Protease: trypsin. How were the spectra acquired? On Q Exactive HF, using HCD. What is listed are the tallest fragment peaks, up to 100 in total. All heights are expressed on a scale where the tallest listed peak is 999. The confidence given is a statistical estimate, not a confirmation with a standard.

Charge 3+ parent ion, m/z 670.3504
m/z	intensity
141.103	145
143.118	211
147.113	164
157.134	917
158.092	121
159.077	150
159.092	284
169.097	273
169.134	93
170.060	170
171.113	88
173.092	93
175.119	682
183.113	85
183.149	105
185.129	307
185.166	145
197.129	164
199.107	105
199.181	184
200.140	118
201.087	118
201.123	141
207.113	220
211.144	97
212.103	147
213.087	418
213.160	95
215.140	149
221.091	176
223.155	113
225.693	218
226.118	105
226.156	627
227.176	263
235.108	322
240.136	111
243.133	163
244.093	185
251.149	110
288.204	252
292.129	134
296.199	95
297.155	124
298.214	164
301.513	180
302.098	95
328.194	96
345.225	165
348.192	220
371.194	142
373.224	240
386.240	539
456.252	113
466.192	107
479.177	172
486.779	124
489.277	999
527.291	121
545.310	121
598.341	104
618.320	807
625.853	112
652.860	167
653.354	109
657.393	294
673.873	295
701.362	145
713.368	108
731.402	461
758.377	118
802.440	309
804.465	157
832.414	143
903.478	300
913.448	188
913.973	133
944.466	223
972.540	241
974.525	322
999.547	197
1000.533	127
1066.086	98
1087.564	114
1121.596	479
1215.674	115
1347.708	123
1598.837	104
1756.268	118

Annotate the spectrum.
m/z 175.119: y1 +R
m/z 288.204: y2 +L
m/z 345.225: y3 +G
m/z 489.277: y5 +GS
m/z 618.320: y6 +E
m/z 731.402: y7 +L
m/z 802.440: y8 +A
m/z 903.478: y9 +T
m/z 974.525: y10 +A
m/z 1121.596: y11 +F
m/z 673.873: y13++ +PK
m/z 185.129: b2 +AL
m/z 348.192: b3 +Y
m/z 158.092: y1-NH3
m/z 328.194: y3-NH3
m/z 157.134: a2
m/z 371.194: int ALEG
m/z 373.224: int PKF
m/z 479.177: int YAED
m/z 545.310: int PKFAT

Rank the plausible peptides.
ALYAEDPKFATALEGSGLR
Reliability: 99%